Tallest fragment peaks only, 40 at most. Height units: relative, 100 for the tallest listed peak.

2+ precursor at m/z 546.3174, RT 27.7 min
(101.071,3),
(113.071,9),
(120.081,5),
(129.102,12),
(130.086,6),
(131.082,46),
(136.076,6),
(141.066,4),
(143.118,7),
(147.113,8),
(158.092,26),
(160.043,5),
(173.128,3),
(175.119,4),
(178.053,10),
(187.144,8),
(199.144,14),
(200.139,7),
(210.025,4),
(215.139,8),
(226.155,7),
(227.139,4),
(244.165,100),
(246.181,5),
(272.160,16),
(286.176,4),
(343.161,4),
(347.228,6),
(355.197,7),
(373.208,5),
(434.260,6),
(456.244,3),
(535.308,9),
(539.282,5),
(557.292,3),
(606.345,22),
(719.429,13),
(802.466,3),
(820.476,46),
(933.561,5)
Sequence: [Carbamidomethyl]-TLTIATSTVK, medium
Observed mass: 1090.620 Da
Fragment matches: 147.11 (y(1)), 246.18 (y(2)), 347.23 (y(3)), 434.26 (y(4)), 535.31 (y(5)), 606.35 (y(6)), 719.43 (y(7)), 820.48 (y(8)), 933.56 (y(9)), 272.16 (b(2)), 373.21 (b(3)), 129.10 (y(1)-H2O), 130.09 (y(1)-NH3), 802.47 (y(8)-H2O), 355.20 (b(3)-H2O), 131.08 (a(1)), 244.17 (a(2)), 187.14 (int LT-CO), 215.14 (int LT), 286.18 (int TIA)

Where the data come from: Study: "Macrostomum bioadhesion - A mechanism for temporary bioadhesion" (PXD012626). The origin of the sample is Macrostomum lignano. Sample conditions: strain: DV1; material: adhesive footprints. Digestion: trypsin. The peptide ions were fragmented by HCD; the mass spectrometer was Q Exactive.